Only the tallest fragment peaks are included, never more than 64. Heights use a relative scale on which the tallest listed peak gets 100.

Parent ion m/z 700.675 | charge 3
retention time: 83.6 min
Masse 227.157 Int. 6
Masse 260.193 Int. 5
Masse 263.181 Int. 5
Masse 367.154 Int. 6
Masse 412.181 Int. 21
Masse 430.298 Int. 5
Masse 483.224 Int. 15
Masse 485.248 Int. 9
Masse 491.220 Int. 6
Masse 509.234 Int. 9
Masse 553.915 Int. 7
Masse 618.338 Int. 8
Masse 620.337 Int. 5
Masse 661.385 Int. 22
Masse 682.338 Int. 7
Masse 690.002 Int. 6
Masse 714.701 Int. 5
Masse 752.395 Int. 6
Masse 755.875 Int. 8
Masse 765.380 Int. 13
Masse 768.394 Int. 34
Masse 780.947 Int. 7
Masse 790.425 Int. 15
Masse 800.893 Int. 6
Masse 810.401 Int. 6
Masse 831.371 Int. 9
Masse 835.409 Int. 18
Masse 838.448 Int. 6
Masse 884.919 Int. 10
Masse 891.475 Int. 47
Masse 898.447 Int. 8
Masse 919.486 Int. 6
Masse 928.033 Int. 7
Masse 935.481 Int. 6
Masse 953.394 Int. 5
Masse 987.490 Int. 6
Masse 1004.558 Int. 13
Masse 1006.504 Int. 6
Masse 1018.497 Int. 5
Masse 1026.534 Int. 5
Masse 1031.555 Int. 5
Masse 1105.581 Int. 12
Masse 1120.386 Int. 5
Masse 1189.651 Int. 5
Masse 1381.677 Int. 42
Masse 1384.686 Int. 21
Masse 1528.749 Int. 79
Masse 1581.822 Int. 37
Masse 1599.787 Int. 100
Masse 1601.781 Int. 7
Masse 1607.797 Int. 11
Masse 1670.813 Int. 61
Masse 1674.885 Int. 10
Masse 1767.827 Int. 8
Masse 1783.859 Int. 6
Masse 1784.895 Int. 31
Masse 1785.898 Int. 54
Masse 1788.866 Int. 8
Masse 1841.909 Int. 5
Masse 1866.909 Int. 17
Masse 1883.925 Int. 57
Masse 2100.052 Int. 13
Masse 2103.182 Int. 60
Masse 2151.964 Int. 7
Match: ESVNAAFEM[Oxidation]TLTEGSKLEK
Match probability: 0.99
Mods: oxidation on M9
Chemical formula: C89H146N22O34S
Monoisotopic mass: 2099.0093 Da
Cleavages seen: 9 of 18
Source protein: Enoyl-CoA hydratase, mitochondrial (ECHS1, P30084)
Residues: 242-260
Organism: Homo sapiens
Neutral mass: 2099.003 Da
Order not fixed by the main ion series: E1-S2, V3-N4, E8-T10, G14-K19
Annotated peaks:
Masse 227.157 Int. 6 [?]
Masse 260.193 Int. 5 [?]
Masse 263.181 Int. 5 [?]
Masse 367.154 Int. 6 [?]
Masse 412.181 Int. 21 [b4-H2O]
Masse 430.298 Int. 5 [?]
Masse 483.224 Int. 15 [?]
Masse 485.248 Int. 9 [?]
Masse 491.220 Int. 6 [?]
Masse 509.234 Int. 9 [?]
Masse 553.915 Int. 7 [?]
Masse 618.338 Int. 8 [?]
Masse 620.337 Int. 5 [?]
Masse 661.385 Int. 22 [y6]
Masse 682.338 Int. 7 [y12-H2O++]
Masse 690.002 Int. 6 [?]
Masse 714.701 Int. 5 [?]
Masse 752.395 Int. 6 [?]
Masse 755.875 Int. 8 [y13-H2O++]
Masse 765.380 Int. 13 [?]
Masse 768.394 Int. 34 [?]
Masse 780.947 Int. 7 [?]
Masse 790.425 Int. 15 [y7]
Masse 800.893 Int. 6 [?]
Masse 810.401 Int. 6 [?]
Masse 831.371 Int. 9 [?]
Masse 835.409 Int. 18 [?]
Masse 838.448 Int. 6 [?]
Masse 884.919 Int. 10 [?]
Masse 891.475 Int. 47 [y8]
Masse 898.447 Int. 8 [?]
Masse 919.486 Int. 6 [?]
Masse 928.033 Int. 7 [?]
Masse 935.481 Int. 6 [?]
Masse 953.394 Int. 5 [?]
Masse 987.490 Int. 6 [?]
Masse 1004.558 Int. 13 [y9]
Masse 1006.504 Int. 6 [?]
Masse 1018.497 Int. 5 [?]
Masse 1026.534 Int. 5 [?]
Masse 1031.555 Int. 5 [?]
Masse 1105.581 Int. 12 [?]
Masse 1120.386 Int. 5 [?]
Masse 1189.651 Int. 5 [?]
Masse 1381.677 Int. 42 [y12]
Masse 1384.686 Int. 21 [?]
Masse 1528.749 Int. 79 [y13]
Masse 1581.822 Int. 37 [?]
Masse 1599.787 Int. 100 [y14]
Masse 1601.781 Int. 7 [?]
Masse 1607.797 Int. 11 [?]
Masse 1670.813 Int. 61 [y15]
Masse 1674.885 Int. 10 [?]
Masse 1767.827 Int. 8 [y16-NH3]
Masse 1783.859 Int. 6 [?]
Masse 1784.895 Int. 31 [?]
Masse 1785.898 Int. 54 [?]
Masse 1788.866 Int. 8 [?]
Masse 1841.909 Int. 5 [?]
Masse 1866.909 Int. 17 [y17-NH3]
Masse 1883.925 Int. 57 [y17]
Masse 2100.052 Int. 13 [?]
Masse 2103.182 Int. 60 [?]
Masse 2151.964 Int. 7 [?]

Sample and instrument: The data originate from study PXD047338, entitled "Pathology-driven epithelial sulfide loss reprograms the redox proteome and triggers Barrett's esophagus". Organism(s): Homo sapiens. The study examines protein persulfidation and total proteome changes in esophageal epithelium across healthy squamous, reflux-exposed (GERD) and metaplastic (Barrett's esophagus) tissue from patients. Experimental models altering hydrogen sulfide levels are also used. Conditions of this sample: material: esophageal biopsy. The proteins had been digested by trypsin. The mass spectrometer was timsTOF Pro 2.